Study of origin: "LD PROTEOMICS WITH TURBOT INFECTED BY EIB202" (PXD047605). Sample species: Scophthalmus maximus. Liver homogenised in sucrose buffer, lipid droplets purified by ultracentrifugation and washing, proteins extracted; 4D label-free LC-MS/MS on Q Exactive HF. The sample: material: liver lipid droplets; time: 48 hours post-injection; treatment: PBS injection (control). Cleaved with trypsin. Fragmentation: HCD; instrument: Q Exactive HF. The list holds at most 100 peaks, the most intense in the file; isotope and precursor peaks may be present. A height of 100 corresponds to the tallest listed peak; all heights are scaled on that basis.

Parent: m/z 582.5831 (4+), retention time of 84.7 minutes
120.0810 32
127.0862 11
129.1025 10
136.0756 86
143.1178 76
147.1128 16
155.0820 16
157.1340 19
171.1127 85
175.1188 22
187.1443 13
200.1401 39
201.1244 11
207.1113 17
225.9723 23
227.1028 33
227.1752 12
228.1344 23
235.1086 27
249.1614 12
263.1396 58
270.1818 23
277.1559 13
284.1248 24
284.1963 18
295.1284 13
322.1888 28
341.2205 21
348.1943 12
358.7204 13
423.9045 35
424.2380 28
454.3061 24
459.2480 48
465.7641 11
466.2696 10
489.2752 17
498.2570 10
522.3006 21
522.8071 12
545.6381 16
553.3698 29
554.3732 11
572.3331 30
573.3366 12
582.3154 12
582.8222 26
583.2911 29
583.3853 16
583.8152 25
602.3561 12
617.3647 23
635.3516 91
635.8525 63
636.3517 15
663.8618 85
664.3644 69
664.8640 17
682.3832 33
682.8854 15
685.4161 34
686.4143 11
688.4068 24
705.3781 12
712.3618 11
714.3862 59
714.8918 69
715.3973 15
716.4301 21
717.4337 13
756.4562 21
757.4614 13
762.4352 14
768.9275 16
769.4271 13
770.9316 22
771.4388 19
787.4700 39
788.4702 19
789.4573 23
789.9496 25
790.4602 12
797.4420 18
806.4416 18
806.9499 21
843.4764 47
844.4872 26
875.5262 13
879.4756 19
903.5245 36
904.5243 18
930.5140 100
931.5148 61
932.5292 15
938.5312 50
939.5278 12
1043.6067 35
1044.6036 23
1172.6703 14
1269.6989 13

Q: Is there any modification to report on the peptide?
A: No reportable modification.

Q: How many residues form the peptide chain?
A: 22 residues long.

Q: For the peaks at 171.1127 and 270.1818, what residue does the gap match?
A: The gap is 99.0691, which matches valine (V), residue mass 99.0684.

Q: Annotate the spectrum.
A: 930.51 = y8, 635.35 = y11^2+, 136.08 = immonium Y, 663.86 = y12^2+, 171.11 = b2, 143.12 = a2, 714.89 = y13^2+ iso1, 664.36 = y12^2+ iso1, 635.85 = y11^2+ iso1, 931.51 = y8 iso1, 714.39 = y13^2+, 459.25 = y3, 843.48 = y7, 787.47 = b8, 1043.61 = y9, 423.90 = y11^3+, 685.42 = y5, 227.10 = internal PE, 120.08 = immonium F, 572.33 = y4, 553.37 = b6, 424.24 = y11^3+ iso1, 322.19 = y2, 235.11 = internal YA, 844.49 = y7 iso1, 284.12 = internal GPE, 228.13 = internal AVG, 270.18 = b3, 1044.60 = y9 iso1, 770.93 = y14^2+, 175.12 = y1, 522.30 = y9^2+, 716.43 = b7, 341.22 = internal AVGL, 756.46 = y6, 806.95 = y15^2+ iso1, 879.48 = y16-NH3^2+, 788.47 = b8 iso1, 771.44 = y14^2+ iso1, 797.44 = y15-H2O^2+, 806.44 = y15^2+, 284.20 = internal GLL, 207.11 = internal YA-CO, 664.86 = y12^2+ iso2, 155.08 = internal GP, 715.40 = y13^2+ iso2, 636.35 = y11^2+ iso2, 277.16 = internal LY, 1269.70 = y11, 757.46 = y6 iso1, 717.43 = b7 iso1, 573.34 = y4 iso1, 249.16 = internal LY-CO, 705.38 = y13-H2O^2+, 227.18 = internal LL, 348.19 = internal LYA, 522.81 = y9^2+ iso1, 201.12 = internal LS, 127.09 = internal GP-CO, 465.76 = y8^2+, 554.37 = b6 iso1, 686.41 = y5 iso1, 466.27 = y8^2+ iso1

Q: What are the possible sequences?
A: VAVGLLYALTGPELSSALLHFR
Certainty: secure

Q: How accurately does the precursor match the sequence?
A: Against the calculated m/z of 582.5835, the error is -0.7 ppm.

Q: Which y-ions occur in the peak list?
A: y1, y2, y3, y4, y5, y6, y7, y8, y9, y11, y12, y13, y14 and y15.